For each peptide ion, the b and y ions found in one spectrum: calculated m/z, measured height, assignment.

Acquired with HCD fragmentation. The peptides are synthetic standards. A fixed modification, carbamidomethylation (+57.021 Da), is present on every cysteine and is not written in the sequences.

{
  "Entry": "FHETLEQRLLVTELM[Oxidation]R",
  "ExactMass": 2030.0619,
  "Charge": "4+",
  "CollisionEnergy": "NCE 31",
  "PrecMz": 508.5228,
  "mz": [175.119, 218.123, 285.135, 322.154, 333.168, 347.842, 414.177, 435.238, 489.937, 515.225, 521.259, 564.281, 577.801, 628.309, 634.343, 637.866, 665.329, 683.878, 702.387, 734.401, 757.352, 764.397, 798.923],
  "int": [12, 5, 43, 20, 16, 2, 15, 50, 2, 9, 37, 47, 100, 5, 96, 2, 46, 32, 2, 8, 5, 4, 2],
  "annotation": ["y1", "y3^2", "b2", "y2", "y5^2", "b8^3", "b3", "y3", "b12^3", "b4", "b8^2", "y4", "b9^2", "b5", "b10^2", "y10^2", "y5", "b11^2", "y11^2", "b12^2", "b6", "y6", "b13^2"]
}

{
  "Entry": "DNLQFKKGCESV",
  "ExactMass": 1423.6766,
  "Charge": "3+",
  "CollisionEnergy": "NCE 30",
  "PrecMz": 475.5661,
  "mz": [118.086, 205.118, 230.077, 343.161, 477.739, 541.769, 598.311, 654.306, 655.332, 679.308, 807.403, 954.471],
  "int": [100, 31, 79, 38, 11, 12, 72, 12, 14, 6, 8, 15],
  "annotation": ["y1", "y2", "b2", "b3", "y8^2", "y9^2", "y10^2", "b11^2", "y11^2", "y6", "y7", "y8"]
}

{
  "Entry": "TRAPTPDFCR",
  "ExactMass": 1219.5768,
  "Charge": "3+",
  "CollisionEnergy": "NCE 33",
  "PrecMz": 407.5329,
  "mz": [175.119, 213.627, 241.613, 258.156, 329.193, 335.150, 347.652, 426.246, 482.218, 482.221, 527.294, 597.245, 694.298, 739.373],
  "int": [38, 5, 3, 19, 100, 19, 59, 8, 87, 87, 62, 86, 92, 4],
  "annotation": ["y1", "b4^2", "y3^2", "b2", "b3", "y2", "y5^2", "b4", "y3", "y8^2", "b5", "y4", "y5", "b7"]
}